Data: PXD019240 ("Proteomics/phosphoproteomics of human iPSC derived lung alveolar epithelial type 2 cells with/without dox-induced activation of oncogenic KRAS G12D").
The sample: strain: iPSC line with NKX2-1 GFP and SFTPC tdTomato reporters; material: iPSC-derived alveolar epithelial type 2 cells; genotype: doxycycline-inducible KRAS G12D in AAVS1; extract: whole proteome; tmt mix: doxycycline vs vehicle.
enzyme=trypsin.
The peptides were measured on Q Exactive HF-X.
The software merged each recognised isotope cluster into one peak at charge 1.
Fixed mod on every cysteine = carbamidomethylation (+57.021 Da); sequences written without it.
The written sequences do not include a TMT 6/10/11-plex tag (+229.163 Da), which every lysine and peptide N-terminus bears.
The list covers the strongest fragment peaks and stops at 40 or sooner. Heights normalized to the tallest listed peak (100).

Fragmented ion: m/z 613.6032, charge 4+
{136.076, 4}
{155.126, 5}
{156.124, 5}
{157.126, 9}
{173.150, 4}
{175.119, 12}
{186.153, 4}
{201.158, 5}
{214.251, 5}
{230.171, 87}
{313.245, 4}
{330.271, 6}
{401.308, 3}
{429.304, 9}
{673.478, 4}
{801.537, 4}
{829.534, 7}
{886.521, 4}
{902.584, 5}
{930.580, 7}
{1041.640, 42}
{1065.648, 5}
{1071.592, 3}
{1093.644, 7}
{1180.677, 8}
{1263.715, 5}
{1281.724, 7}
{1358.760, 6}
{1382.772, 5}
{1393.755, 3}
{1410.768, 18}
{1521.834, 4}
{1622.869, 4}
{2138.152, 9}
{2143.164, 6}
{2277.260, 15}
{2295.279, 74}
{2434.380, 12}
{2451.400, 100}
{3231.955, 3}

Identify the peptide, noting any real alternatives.
NKQTYSTEPNNLKAR (confidence 99%)

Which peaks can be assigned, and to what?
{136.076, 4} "Y immonium"
{155.126, 5} "unassigned"
{156.124, 5} "unassigned"
{157.126, 9} "unassigned"
{173.150, 4} "unassigned"
{175.119, 12} "y_1"
{186.153, 4} "unassigned"
{201.158, 5} "unassigned"
{214.251, 5} "unassigned"
{230.171, 87} "intact tag"
{313.245, 4} "unassigned"
{330.271, 6} "unassigned"
{401.308, 3} "unassigned"
{429.304, 9} "unassigned"
{673.478, 4} "a_2"
{801.537, 4} "a_3"
{829.534, 7} "b_3"
{886.521, 4} "unassigned"
{902.584, 5} "a_4"
{930.580, 7} "b_4"
{1041.640, 42} "y_7"
{1065.648, 5} "a_5"
{1071.592, 3} "unassigned"
{1093.644, 7} "b_5"
{1180.677, 8} "b_6"
{1263.715, 5} "b_7-H2O"
{1281.724, 7} "b_7"
{1358.760, 6} "y_10"
{1382.772, 5} "a_8"
{1393.755, 3} "unassigned"
{1410.768, 18} "b_8"
{1521.834, 4} "y_11"
{1622.869, 4} "y_12"
{2138.152, 9} "unassigned"
{2143.164, 6} "unassigned"
{2277.260, 15} "unassigned"
{2295.279, 74} "unassigned"
{2434.380, 12} "unassigned"
{2451.400, 100} "precursor"
{3231.955, 3} "unassigned"

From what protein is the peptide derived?
Large ribosomal subunit protein eL28 (RPL28, P46779), residues 21 to 35.